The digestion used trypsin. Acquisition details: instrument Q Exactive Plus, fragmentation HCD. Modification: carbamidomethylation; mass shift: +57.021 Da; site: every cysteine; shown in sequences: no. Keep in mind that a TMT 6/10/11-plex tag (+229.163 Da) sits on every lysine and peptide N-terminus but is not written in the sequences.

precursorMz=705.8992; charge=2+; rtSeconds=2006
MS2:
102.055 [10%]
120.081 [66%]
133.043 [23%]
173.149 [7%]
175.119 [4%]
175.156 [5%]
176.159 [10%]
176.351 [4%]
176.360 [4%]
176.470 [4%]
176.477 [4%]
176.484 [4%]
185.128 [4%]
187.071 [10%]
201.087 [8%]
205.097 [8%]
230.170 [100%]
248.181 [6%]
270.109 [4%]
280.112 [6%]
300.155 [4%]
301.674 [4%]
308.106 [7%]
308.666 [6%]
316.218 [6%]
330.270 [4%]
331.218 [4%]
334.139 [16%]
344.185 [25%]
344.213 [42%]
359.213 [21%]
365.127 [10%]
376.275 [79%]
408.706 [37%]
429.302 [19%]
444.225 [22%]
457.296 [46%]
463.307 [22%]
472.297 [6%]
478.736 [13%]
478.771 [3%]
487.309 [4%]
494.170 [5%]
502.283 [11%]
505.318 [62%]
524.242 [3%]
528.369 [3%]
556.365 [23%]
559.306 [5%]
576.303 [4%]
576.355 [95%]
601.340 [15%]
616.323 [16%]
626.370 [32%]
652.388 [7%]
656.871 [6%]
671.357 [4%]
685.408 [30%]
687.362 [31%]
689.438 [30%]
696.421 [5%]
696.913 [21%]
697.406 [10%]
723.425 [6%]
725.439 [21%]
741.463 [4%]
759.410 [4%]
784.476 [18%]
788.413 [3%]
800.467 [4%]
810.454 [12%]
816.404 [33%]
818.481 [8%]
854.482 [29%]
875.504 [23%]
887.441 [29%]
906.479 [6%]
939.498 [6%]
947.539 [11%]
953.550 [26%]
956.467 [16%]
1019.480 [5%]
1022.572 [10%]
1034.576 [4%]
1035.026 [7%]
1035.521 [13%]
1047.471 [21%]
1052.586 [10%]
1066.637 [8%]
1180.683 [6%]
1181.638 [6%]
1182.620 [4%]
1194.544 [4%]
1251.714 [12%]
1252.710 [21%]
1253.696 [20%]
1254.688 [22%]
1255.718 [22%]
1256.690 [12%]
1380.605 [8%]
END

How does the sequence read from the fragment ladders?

Precursor: m/z 705.8992; charge: 2+; neutral mass: 1409.784 Da.

y ladder from the C-terminus, baseline water + proton = 19.018:
y1 376.275: +357.257 = K(+229.16)
y2 505.318: +129.043 = E
y3 652.388: +147.070 = F
y4 723.425: +71.037 = A
y5 810.454: +87.029 = S
y6 939.498: +129.044 = E
y7 1052.586: +113.088 = L/I
Remaining mass between the last y ion and MH+: 358.21 = E with the terminal +229.16

For the b series, read from the N-terminus and start from a proton (1.007):
b1 359.213: +358.206 = E with the terminal +229.16
b2 472.297: +113.084 = L/I
b3 601.340: +129.043 = E
b5 759.410: +158.070 = tentatively A + S, or G + T, order unknown
b6 906.479: +147.069 = F
b7 1035.521: +129.042 = E
Spacing between the final b ion and MH+ minus water: 357.26 = K(+229.16)

The peptide assignment is ELESAFEK, for which the calculated mass is 1409.781 Da. Telling L from I takes more than these masses.

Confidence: secure
Fragment matches:
ion	m/z
E immonium	102.055
F immonium	120.081
cleaved tag	230.170
a1	331.218
b1	359.213
y1	376.275
b2	472.297
y2-H2O	487.309
y2	505.318
b3	601.340
y3	652.388
y4	723.425
b5	759.410
y5	810.454
b6	906.479
y6	939.498
y7-H2O	1034.576
b7	1035.521
y7	1052.586
Probably mixed in: NIVEVYSK, charge 2, m/z 705.42; its peaks: b2 457.296, y2 463.307, b3 556.365, y3 626.370, b4 685.408, y4 725.439, b5 784.476, y5 854.482, b6 947.539, y6 953.550, y7 1066.637